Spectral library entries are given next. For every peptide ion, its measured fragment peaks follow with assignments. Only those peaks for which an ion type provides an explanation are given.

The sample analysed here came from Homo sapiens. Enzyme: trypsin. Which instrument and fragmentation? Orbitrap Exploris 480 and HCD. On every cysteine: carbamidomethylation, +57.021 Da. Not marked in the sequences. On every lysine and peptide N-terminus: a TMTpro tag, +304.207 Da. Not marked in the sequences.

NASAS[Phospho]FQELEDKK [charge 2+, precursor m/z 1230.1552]
305.21 576 tag ion
419.26 613 b1+
451.32 999 y1+
490.29 456 b2+
577.33 421 b3+
648.36 208 b4+
717.39 404 b5-H3PO4+
883.62 951 y2+
992.52 191 b7-H3PO4+
998.65 311 y3+
Conf.: 99%